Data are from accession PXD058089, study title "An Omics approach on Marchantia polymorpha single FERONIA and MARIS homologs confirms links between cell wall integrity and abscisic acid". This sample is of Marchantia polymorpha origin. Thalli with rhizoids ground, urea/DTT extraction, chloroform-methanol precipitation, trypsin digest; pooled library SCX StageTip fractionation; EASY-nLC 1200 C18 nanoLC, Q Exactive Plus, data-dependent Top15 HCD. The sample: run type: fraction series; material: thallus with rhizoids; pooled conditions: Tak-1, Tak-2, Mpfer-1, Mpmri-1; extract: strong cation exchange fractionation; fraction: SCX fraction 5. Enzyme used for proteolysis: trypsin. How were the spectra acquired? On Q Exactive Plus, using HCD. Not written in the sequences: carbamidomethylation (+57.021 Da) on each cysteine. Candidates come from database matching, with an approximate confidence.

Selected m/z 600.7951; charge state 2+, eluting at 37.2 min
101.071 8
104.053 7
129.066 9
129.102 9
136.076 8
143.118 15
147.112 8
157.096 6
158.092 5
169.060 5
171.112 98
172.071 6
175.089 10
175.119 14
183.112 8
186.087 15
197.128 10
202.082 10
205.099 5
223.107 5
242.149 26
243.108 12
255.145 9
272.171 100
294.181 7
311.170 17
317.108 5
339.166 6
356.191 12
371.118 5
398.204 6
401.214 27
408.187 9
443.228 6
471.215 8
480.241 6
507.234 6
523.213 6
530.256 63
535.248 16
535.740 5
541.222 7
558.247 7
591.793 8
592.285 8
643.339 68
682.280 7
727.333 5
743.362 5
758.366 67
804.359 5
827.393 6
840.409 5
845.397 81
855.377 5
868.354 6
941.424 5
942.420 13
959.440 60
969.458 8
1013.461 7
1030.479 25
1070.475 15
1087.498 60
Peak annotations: 175.119 y1+ | 272.171 y2+ | 401.214 y3+ | 530.256 y4+ | 643.339 y5+ | 758.366 y6+ | 845.397 y7+ | 959.440 y8+ | 1030.479 y9+ | 1087.498 y10+ | 171.112 b2+ | 242.149 b3+ | 356.191 b4+ | 443.228 b5+ | 558.247 b6+ | 158.092 y1-NH3+ | 255.145 y2-NH3+ | 827.393 y7-H2O+ | 941.424 y8-H2O+ | 942.420 y8-NH3+ | 471.215 y8-H2O++ | 507.234 y9-NH3++ | 1070.475 y10-NH3+ | 535.248 y10-H2O++ | 535.740 y10-NH3++ | 339.166 b4-NH3+ | 541.222 b6-NH3+ | 143.118 a2+ | 591.793 precursor-H2O++ | 592.285 precursor-NH3++ | 101.071 GA-CO internal | 129.066 GA internal | 186.087 AN internal | 202.082 NS internal | 243.108 GAN internal | 317.108 NSD internal
Candidates, best first: {"LGANSDIEEPR": "99%"}
Modified residues: none | Chemical formula: C49H81N15O20 | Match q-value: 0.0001 | Protein: Helicase ATP-binding domain-containing protein (AXG93_4316s1000, A0A176VRR5) | Residues: 907-917 | Taxon: Marchantia polymorpha | Order not fixed by the main ion series: none